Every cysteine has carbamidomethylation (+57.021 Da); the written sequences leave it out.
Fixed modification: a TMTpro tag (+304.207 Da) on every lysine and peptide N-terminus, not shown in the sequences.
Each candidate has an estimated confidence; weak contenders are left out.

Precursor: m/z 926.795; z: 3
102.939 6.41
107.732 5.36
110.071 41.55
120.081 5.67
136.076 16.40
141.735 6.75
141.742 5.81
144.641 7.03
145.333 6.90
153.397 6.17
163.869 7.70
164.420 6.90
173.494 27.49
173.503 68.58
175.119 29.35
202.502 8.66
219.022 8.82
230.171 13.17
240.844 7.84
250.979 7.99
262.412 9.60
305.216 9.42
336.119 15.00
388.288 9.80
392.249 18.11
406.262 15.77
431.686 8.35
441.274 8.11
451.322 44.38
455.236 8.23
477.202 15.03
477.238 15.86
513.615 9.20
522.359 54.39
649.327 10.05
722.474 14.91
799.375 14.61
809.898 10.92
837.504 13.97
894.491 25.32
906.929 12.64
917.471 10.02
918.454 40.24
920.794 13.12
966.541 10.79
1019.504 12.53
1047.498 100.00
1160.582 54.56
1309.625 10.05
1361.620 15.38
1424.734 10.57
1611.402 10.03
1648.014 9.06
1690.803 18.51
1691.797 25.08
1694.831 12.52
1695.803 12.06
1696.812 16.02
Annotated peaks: 451.322 [y1 +K], 522.359 [y2 +A], 722.474 [y4 +SI], 837.504 [y5 +D], 966.541 [y6 +E], 1424.734 [y11], 809.898 [y13(2+) +HG], 406.262 [b1 +T], 918.454 [b5], 1047.498 [b6 +E], 1160.582 [b7 +I], 649.327 [b8(2+) +H], 799.375 [b11(2+) +GQD], 906.929 [b14(2+) +SGA], 1019.504 [a6], 920.794 [parent-H2O(3+)], 110.071 [imm(H)], 120.081 [imm(F)], 136.076 [imm(Y)], 305.216 [intact tag]
Best hit: TFSYDEIHGQDSGAEDSIAK (very strong, 99%)
PTMs: only the fixed ones | Explained intensity: 50% | Neutral mass: 2777.363 Da | Order taken from the database: F2-D5, Q10-D11, S12-A14, S17-I18

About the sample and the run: The sample is from Mus musculus. The proteins underwent trypsin digestion. The instrument in this experiment was Orbitrap Fusion; ions were fragmented by HCD.